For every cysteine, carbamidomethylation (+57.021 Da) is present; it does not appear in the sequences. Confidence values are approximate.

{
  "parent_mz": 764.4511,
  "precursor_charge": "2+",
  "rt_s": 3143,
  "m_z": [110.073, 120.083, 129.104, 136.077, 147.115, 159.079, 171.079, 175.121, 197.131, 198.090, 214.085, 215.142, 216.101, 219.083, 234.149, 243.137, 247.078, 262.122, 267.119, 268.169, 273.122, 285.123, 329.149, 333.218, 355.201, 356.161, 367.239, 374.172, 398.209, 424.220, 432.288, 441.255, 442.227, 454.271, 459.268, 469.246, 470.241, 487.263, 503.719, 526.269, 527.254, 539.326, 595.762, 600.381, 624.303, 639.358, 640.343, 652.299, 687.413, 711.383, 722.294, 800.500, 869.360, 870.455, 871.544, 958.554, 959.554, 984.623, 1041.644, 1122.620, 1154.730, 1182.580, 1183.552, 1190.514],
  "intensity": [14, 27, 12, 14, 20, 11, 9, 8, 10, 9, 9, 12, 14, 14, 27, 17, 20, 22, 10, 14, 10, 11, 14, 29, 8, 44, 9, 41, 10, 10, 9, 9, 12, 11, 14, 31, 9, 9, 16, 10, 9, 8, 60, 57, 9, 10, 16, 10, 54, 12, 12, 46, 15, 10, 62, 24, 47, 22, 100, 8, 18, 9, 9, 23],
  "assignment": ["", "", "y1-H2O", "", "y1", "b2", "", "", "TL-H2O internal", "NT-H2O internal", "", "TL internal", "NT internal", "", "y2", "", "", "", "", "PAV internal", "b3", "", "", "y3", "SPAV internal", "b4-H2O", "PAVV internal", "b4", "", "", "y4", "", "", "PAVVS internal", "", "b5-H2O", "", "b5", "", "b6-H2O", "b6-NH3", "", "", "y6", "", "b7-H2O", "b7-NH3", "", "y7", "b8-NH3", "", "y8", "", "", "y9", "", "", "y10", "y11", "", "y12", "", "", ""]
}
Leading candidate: ASNTLGLALSPAVVSK
Certainty: 0.99
Could also be: none
Modified residues: none | Theoretical neutral mass: 1526.8668 Da | Error: +13.6 ppm | Backbone bonds with an ion: 13 of 15 | Taxon: Carnobacterium divergens | Measured neutral mass: 1526.888 Da | Residues whose order the peaks leave open: A1-S2, P11-A12

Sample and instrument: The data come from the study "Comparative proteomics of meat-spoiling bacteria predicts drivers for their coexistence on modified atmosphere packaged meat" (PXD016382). The proteins were cleaved with trypsin. Fragmentation: HCD; instrument: Q Exactive HF-X.